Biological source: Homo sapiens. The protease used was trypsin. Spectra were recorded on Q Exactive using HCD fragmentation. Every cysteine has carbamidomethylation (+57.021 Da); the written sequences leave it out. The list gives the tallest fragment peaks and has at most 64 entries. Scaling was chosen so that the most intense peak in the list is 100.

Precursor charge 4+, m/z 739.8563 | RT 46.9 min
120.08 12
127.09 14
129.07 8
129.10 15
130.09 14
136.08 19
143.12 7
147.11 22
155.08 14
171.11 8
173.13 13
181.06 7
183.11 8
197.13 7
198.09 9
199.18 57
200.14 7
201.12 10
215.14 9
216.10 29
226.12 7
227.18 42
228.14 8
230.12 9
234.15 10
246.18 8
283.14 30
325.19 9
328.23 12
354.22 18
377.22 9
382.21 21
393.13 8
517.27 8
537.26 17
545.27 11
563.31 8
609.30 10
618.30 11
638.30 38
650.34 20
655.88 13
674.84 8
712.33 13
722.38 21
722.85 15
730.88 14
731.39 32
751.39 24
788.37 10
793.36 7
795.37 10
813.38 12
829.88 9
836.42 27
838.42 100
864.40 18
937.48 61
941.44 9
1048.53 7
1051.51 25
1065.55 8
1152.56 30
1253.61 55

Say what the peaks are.
147.11: y1, 246.18: y2, 377.22: y3, 537.26: y4, 638.30: y5, 751.39: y6, 838.42: y7, 937.48: y8, 1065.55: y9, 155.08: b2, 283.14: b3, 382.21: b4, 545.27: b5, 793.36: b7, 864.40: b8, 722.85: b13^2+, 788.37: b14^2+, 129.10: y1-H2O, 130.09: y1-NH3, 1048.53: y9-NH3, 941.44: y16-NH3^2+, 829.88: b15-H2O^2+, 127.09: a2, 354.22: a4, 173.13: int(SI-CO), 183.11: int(SI-H2O), 197.13: int(IT-H2O), 198.09: int(QS-H2O), 200.14: int(QV-CO), 201.12: int(SI), 215.14: int(IT), 216.10: int(QS), 226.12: int(PQ), 228.14: int(QV), 230.12: int(TQ), 325.19: int(PQV), 393.13: int(TCM), 712.33: int(PPKEEM), 136.08: immonium Y

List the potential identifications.
* GPQVYTM(+15.99)APPKEEMTQSQVSITCMVK, 99%

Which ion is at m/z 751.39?
The annotation at m/z 751.39 is y6, which stands for the last 6 residues (ITCMVK), charge 1+.

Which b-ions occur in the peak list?
b2, b3, b4, b5, b7, b8, b13 and b14.

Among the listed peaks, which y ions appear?
y1, y2, y3, y4, y5, y6, y7, y8 and y9.

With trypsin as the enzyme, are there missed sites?
Yes, 1: after K11.